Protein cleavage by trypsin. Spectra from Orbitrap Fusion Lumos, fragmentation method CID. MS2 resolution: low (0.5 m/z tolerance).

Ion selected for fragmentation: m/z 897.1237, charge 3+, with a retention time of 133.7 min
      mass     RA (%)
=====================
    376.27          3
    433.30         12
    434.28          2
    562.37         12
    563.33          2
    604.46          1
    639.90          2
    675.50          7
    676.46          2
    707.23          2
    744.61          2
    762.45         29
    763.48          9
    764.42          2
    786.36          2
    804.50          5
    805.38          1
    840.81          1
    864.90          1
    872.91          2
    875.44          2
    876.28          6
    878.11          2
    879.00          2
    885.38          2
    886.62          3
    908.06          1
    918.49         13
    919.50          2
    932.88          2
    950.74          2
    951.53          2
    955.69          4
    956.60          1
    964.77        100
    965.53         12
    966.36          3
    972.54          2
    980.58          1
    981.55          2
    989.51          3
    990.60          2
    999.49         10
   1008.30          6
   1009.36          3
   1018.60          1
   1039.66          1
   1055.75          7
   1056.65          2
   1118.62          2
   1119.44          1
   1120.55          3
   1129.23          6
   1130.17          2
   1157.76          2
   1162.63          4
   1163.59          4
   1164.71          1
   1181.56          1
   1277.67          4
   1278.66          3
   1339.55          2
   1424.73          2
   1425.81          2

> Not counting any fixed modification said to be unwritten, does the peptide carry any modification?
Yes, a TMT 6/10/11-plex tag on the N-terminus, oxidation on M11 and a TMT 6/10/11-plex tag on K19.

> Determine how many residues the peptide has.
Number of residues: 19.

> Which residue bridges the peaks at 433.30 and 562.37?
gap=129.07; residue=glutamate (E); residue mass=129.04

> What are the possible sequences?
[+229.1629]-VFQAENPFDFM[+15.9949]ENISLEGK[+229.1629] (near certain, 99%)

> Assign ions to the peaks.
* 376.27 = y1
* 433.30 = y2
* 434.28 = y2 iso1
* 562.37 = y3
* 563.33 = y3 iso1
* 762.45 = y5
* 763.48 = y5 iso1
* 804.50 = b5
* 805.38 = b5 iso1
* 875.44 = y6
* 886.62 = y13^2+
* 918.49 = b6
* 919.50 = b6 iso1
* 955.69 = b14-H2O^2+
* 964.77 = b14^2+
* 989.51 = y7
* 990.60 = y7 iso1
* 1055.75 = b16-H2O^2+
* 1129.23 = b17^2+
* 1162.63 = b8
* 1277.67 = b9
* 1278.66 = b9 iso1
* 1424.73 = b10
* 1425.81 = b10 iso1